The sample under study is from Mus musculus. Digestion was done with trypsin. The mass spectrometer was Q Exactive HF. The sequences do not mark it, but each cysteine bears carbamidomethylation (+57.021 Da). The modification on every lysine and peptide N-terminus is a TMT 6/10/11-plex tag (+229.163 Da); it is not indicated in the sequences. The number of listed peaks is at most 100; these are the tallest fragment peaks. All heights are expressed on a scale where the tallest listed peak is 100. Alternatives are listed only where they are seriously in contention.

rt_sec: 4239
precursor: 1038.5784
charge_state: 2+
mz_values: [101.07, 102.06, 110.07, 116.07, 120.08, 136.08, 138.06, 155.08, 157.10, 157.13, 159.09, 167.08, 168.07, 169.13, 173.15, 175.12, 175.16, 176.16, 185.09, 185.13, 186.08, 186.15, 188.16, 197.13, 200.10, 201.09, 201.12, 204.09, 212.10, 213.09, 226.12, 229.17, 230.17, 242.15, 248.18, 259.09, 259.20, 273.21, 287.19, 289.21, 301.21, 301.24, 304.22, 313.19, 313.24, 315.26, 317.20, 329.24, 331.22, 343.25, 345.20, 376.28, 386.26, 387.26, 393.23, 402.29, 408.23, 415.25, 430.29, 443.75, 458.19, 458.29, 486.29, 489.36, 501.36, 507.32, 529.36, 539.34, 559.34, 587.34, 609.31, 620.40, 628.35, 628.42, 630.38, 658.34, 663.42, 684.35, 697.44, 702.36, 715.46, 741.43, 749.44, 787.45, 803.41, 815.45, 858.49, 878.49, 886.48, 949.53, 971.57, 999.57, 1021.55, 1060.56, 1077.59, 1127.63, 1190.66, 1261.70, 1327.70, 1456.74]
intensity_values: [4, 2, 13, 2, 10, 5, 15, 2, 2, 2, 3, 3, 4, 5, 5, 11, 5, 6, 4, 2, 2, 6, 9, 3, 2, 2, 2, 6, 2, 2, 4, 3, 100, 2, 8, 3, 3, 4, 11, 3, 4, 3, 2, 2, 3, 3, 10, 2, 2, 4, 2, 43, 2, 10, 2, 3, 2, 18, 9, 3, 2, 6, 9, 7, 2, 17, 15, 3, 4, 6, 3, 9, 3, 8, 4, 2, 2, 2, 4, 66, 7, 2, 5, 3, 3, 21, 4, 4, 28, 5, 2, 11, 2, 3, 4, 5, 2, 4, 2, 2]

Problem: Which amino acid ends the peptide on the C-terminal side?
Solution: The residue is lysine (K).

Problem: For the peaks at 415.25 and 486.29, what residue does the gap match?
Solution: A residue mass of 71.04, that of alanine (A), matches the observed gap of 71.04.

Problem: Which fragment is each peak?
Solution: y1 +K at 376.28 | y2 +M at 507.32 | y3 +I at 620.40 | y4 +E at 749.44 | y5 +E at 878.49 | y6 +A at 949.53 | y7 +Q at 1077.59 | y8 +I at 1190.66 | y9 +A at 1261.70 | b1 +G at 287.19 | b2 +Q at 415.25 | b3 +A at 486.29 | b4 +T at 587.34 | b5 +D at 702.36 | b6 +I at 815.45 | b7 +A at 886.48 | b8 +I at 999.57 | b9 +Q at 1127.63 | b11 +AE at 1327.70 | b12 +E at 1456.74 | y7-NH3 at 1060.56 | b5-H2O at 684.35 | a1 at 259.20 | a2 at 387.26 | a3 at 458.29 | a4 at 559.34 | a6 at 787.45 | a7 at 858.49 | int(IA-CO) at 157.13 | int(IA) at 185.13 | int(QA) at 200.10 | int(AE) at 201.09 | int(IQ) at 242.15 | int(EE) at 259.09 | int(AIQ) at 313.19 | int(QAEE) at 458.19 | imm(Q) at 101.07 | imm(E) at 102.06 | intact tag at 230.17

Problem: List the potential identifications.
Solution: GQATDIAIQAEEIMK - secure, 99%

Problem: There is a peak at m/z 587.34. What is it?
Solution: m/z 587.34 is identified as b4, representing the first 4 residues (GQAT), charge 1+.

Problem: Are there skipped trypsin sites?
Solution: Count: 0.